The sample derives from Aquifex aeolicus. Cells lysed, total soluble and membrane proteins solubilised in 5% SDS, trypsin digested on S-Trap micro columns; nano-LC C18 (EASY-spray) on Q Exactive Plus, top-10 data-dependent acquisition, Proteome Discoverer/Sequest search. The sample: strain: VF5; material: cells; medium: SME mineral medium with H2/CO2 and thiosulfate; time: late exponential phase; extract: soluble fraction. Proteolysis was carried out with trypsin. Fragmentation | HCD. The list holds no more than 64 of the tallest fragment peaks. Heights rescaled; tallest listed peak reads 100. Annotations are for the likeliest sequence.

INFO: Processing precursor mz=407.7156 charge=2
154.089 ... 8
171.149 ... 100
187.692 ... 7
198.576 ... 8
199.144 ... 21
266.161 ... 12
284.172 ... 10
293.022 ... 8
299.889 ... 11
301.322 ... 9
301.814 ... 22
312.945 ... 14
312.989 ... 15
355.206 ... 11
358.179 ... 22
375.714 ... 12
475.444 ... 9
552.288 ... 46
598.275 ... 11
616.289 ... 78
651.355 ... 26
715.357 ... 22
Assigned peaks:
171.149 → a2
199.144 → b2
266.161 → y2-H2O
284.172 → y2
355.206 → y3
358.179 → y6++
552.288 → y5-CH4SO
616.289 → y5
651.355 → y6-CH4SO
715.357 → y6
Match: VVNM(ox)AHK
Posterior probability: 0.99
PTMs: oxidation on M4 | Elemental formula: C34H59N11O10S | Calculated monoisotopic mass: 813.4167 Da | Error: -0.1 ppm | Share of listed intensity explained: 72% | Bond coverage: 4 of 6 | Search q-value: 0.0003 | Species: Aquifex aeolicus